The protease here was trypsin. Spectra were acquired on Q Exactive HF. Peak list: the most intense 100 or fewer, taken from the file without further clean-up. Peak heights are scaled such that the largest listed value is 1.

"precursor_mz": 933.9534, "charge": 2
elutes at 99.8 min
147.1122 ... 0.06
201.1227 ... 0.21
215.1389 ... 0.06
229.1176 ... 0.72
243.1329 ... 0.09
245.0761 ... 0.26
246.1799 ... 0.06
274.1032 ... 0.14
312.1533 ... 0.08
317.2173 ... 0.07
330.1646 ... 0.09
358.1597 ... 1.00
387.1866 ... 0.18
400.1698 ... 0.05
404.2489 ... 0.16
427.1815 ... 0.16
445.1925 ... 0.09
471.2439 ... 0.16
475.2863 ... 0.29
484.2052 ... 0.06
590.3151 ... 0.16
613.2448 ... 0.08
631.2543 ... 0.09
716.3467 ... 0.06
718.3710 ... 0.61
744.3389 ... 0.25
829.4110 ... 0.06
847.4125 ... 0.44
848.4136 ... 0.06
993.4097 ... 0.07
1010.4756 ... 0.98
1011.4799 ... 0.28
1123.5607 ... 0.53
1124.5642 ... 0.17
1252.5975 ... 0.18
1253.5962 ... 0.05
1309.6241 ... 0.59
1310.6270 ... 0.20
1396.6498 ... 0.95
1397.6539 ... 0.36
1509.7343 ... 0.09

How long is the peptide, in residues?
18 residues long.

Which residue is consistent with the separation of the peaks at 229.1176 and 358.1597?
The residue mass of glutamate (E) is 129.0426, which matches the gap of 129.0421.

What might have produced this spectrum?
IDELSGEIYEGADASAVK
Probability correct: 0.99

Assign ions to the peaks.
b3 358.1597; y10 1010.4756; y14 1396.6498; b2 229.1176; y8 718.3710; y13 1309.6241; y11 1123.5607; y9 847.4125; y14 M+1 1397.6539; y5 475.2863; y10 M+1 1011.4799; DE internal 245.0761; b7 744.3389; a2 201.1227; y13 M+1 1310.6270; y12 1252.5975; ELSG internal 387.1866; y11 M+1 1124.5642; y4 404.2489; y6 590.3151; b4 471.2439; SGE internal 274.1032; y15 1509.7343; a3 330.1646; EL internal 243.1329; DELS internal 445.1925; y3 317.2173; EL-CO internal 215.1389; y1 147.1122; y2 246.1799; a7 716.3467; y9 M+1 848.4136; y12 M+1 1253.5962

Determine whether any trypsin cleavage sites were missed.
No missed sites.

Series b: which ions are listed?
b2, b3, b4 and b7.